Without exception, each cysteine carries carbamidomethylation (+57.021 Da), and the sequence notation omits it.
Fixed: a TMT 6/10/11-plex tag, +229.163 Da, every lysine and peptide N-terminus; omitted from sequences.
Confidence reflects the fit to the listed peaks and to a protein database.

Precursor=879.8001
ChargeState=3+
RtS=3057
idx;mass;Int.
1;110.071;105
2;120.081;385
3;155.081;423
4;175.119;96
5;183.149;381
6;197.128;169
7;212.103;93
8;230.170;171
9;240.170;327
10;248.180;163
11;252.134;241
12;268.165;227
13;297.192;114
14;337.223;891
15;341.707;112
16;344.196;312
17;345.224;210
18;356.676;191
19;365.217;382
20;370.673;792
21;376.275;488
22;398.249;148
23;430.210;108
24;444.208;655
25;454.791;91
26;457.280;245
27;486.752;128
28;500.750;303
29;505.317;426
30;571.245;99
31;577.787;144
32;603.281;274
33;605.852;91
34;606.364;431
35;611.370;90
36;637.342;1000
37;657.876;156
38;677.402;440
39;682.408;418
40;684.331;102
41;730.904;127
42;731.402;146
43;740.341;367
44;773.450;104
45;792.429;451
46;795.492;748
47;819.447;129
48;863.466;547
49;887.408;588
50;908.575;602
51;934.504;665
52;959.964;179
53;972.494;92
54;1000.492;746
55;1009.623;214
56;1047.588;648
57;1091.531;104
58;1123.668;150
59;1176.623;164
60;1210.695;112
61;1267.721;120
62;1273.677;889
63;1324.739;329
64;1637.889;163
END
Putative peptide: EEDHFIPGPIPPTVYEIEGIR
Confidence: 0.90
Modifications: only the fixed ones
Elemental formula: C119[13C]4H186N27[15N]O36
Theoretical neutral mass: 2636.3689 Da
Error: +3.6 ppm
Share of listed intensity explained: 41%
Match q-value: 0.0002
Taxon: Oceanidesulfovibrio marinus
Neutral mass: 2636.378 Da
Fragment annotation: 175.119: y1, 345.224: y3, 1176.623: y10, 1273.677: y11, 637.342: y11 2+, 1637.889: y15, 819.447: y15 2+, 603.281: b3, 740.341: b4, 370.673: b4 2+, 887.408: b5, 444.208: b5 2+, 1000.492: b6, 500.750: b6 2+, 577.787: b8 2+, 972.494: a6, 252.134: internal-PGP, 268.165: internal-IPG, 365.217: internal-IPGP, 110.071: imm H, 120.081: imm F, 230.170: intact tag

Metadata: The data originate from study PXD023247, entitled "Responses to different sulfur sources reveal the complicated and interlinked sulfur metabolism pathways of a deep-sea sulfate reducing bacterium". The sample material stems from Oceanidesulfovibrio marinus. The sample: run type: fraction series; strain: CS1; material: cells. Enzyme used for proteolysis: trypsin. MS/MS on Q Exactive Plus, fragmentation by HCD.